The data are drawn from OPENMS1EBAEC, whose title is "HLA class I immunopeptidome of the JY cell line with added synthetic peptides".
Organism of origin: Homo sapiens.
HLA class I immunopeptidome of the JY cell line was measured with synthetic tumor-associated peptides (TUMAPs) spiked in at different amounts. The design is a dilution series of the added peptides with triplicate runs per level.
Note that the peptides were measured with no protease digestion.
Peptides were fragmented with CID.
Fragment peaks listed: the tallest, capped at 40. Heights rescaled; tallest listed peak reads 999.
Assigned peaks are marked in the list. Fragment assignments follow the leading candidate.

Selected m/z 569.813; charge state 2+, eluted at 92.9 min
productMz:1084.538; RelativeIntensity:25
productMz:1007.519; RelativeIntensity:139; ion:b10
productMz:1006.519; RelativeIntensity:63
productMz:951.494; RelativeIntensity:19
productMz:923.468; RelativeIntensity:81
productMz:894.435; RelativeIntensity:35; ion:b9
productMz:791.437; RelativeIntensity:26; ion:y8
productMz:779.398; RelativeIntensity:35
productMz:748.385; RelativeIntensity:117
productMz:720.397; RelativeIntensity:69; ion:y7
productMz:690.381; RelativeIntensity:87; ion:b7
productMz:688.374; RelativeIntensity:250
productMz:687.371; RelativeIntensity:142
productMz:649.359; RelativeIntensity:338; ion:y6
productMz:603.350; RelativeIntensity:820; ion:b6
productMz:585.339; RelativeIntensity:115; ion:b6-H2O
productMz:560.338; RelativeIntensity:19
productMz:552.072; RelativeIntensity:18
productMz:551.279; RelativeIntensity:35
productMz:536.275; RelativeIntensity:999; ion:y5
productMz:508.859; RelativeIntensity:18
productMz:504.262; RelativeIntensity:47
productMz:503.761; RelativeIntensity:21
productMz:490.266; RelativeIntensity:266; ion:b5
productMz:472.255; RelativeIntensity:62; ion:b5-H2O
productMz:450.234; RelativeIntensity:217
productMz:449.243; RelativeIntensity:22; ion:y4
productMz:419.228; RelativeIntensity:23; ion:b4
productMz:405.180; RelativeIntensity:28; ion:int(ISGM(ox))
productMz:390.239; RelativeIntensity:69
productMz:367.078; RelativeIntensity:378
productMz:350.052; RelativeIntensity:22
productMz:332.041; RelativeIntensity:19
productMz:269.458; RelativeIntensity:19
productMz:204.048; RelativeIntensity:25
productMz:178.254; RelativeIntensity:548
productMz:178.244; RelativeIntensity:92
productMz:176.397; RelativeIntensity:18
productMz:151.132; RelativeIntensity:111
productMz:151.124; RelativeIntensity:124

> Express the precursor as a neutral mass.
1137.611 Da, i.e. (m/z − 1.00728) × 2.

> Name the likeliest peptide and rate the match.
1) SLFAAISGM(ox)IL, probability 0.99

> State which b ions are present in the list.
b4, b5, b6, b7, b9 and b10.

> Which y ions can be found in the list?
y4, y5, y6, y7 and y8.

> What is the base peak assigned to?
m/z: 536.275 | Ion: y5 | Description: the last 5 residues (SGMIL), charge 1+